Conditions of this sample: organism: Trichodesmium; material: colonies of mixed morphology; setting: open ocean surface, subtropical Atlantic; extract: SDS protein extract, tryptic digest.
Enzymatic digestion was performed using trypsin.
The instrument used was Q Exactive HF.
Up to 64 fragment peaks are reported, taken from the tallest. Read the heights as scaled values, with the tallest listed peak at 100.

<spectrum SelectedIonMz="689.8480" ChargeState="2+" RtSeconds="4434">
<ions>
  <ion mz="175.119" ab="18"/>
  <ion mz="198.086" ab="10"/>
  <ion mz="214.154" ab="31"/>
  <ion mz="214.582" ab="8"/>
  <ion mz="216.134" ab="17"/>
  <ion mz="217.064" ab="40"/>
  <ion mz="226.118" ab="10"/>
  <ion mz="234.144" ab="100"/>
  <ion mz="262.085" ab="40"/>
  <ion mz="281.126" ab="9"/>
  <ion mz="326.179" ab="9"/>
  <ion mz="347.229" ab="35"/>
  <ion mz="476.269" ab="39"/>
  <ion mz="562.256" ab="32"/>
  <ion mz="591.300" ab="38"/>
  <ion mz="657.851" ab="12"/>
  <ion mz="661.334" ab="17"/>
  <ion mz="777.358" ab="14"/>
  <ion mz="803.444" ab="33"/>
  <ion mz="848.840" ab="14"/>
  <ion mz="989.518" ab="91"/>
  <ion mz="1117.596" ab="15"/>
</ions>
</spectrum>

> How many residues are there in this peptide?
12 residues in total.

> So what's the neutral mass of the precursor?
(m/z − 1.00728) × 2 = 1377.681 Da.

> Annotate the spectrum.
234.14 = y2 | 989.52 = y9 | 262.09 = b2 | 476.27 = y4 | 591.30 = y5 | 347.23 = y3 | 803.44 = y7 | 216.13 = y2-H2O | 1117.60 = y10 | 657.85 = precursor-CH4SO²⁺ | 198.09 = b2-CH4SO | 326.18 = b3-CH4SO

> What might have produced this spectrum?
M[+15.9949]NKGELVDEISK
Probability correct: 0.99

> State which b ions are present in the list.
b2.

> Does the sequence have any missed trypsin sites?
Cleavage was missed after K3, for a total of 1.